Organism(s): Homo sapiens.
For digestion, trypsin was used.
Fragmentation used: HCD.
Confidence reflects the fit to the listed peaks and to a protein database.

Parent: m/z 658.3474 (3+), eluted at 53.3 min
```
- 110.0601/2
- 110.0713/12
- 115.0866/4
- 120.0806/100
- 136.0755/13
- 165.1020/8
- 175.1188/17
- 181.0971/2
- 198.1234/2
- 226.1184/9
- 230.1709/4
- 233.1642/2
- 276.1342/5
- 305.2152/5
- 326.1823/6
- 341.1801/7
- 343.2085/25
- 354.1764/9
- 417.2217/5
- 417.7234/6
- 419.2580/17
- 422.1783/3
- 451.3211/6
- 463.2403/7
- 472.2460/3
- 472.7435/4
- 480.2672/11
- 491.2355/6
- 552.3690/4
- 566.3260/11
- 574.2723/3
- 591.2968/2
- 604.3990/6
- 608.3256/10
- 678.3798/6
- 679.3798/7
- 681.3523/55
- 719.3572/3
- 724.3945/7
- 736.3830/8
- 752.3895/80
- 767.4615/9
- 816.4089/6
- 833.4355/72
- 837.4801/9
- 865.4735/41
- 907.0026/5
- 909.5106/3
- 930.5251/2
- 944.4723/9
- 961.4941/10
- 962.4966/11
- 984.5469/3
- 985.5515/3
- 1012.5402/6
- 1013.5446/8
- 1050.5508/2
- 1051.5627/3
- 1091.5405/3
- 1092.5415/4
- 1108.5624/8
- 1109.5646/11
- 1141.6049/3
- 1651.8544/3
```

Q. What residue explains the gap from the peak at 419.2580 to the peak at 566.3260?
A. The gap equals 147.0680 and corresponds to phenylalanine (F), which has a residue mass of 147.0684.

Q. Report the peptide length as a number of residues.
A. 14 residues in total.

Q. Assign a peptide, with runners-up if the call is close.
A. (tmtpro)-NFDALFQPQQHPAR 0.99

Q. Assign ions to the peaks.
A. 110.0713: Imm-H; 120.0806: Imm-F; 175.1188: y1; 198.1234: internal QP-CO; 226.1184: internal QP; 276.1342: internal FQ; 305.2152: cleaved tag; 326.1823: y3-NH3; 343.2085: y3; 354.1764: internal QPQ; 417.2217: y7²⁺; 419.2580: b1; 463.2403: y4-NH3; 480.2672: y4; 491.2355: internal PQQH; 566.3260: b2; 591.2968: y5-NH3; 608.3256: y5; 681.3523: b3; 719.3572: y6-NH3; 724.3945: a4; 736.3830: y6; 752.3895: b4; 816.4089: y7-NH3; 833.4355: y7; 837.4801: a5; 865.4735: b5; 944.4723: y8-NH3; 961.4941: y8; 962.4966: y8 isotope; 984.5469: a6; 985.5515: a6 isotope; 1012.5402: b6; 1013.5446: b6 isotope; 1091.5405: y9-NH3; 1092.5415: y9-NH3 isotope; 1108.5624: y9

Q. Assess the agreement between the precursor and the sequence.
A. The calculated m/z equals 658.3486; accordingly, the error equals -1.8 ppm.